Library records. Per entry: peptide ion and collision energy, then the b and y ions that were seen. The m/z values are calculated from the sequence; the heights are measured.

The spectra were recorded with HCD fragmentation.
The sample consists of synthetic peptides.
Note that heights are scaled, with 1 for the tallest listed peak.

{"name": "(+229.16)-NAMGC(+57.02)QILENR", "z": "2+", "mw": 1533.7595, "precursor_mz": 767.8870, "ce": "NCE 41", "mass_to_charge": [175.119, 289.162, 344.213, 415.250, 418.204, 531.289, 546.291, 603.312, 644.373, 763.343, 772.431, 891.401, 932.462, 989.483, 1004.485, 1117.570, 1120.524, 1191.561], "h": [1.00, 0.41, 0.44, 0.37, 0.06, 0.10, 0.30, 0.25, 0.05, 0.27, 0.06, 0.42, 0.03, 0.10, 0.10, 0.03, 0.09, 0.13], "ion": ["y1", "y2", "b1", "b2", "y3", "y4", "b3", "b4", "y5", "b5", "y6", "b6", "y7", "y8", "b7", "b8", "y9", "y10"]}

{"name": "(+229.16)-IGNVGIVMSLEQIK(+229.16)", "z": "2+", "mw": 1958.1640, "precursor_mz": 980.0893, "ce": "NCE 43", "mass_to_charge": [343.254, 376.276, 400.276, 489.360, 514.319, 613.387, 617.418, 670.409, 746.461, 783.493, 859.545, 882.561, 946.577, 1013.602, 1077.618, 1100.634, 1176.686, 1213.718, 1342.760, 1346.792], "h": [0.51, 1.00, 0.35, 0.33, 0.86, 0.26, 0.20, 0.66, 0.11, 0.45, 0.05, 0.23, 0.08, 0.09, 0.06, 0.08, 0.05, 0.02, 0.03, 0.02], "ion": ["b1", "y1", "b2", "y2", "b3", "b4", "y3", "b5", "y4", "b6", "y5", "b7", "y6", "b8", "y7", "b9", "y8", "b10", "b11", "y10"]}

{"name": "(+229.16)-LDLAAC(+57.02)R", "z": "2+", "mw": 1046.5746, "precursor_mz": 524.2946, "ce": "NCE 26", "mass_to_charge": [175.119, 335.150, 343.254, 406.187, 458.281, 477.224, 571.365, 590.308, 642.402, 705.335, 713.440, 873.470], "h": [0.55, 0.03, 0.17, 0.04, 1.00, 0.08, 0.12, 0.89, 0.32, 0.18, 0.37, 0.28], "ion": ["y1", "y2", "b1", "y3", "b2", "y4", "b3", "y5", "b4", "y6", "b5", "b6"]}

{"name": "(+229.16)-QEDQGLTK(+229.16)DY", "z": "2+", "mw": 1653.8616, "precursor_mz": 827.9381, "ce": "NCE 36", "mass_to_charge": [358.229, 487.271, 602.298, 654.366, 679.888, 730.357, 737.401, 755.414, 787.378, 868.498, 900.462, 925.519, 1001.510, 1053.578, 1168.605, 1297.647], "h": [0.33, 0.26, 1.00, 0.22, 0.08, 0.27, 0.61, 0.34, 0.32, 0.09, 0.36, 0.30, 0.21, 0.37, 0.19, 0.15], "ion": ["b1", "b2", "b3", "y3", "b8++", "b4", "b9++", "y4", "b5", "y5", "b6", "y6", "b7", "y7", "y8", "y9"]}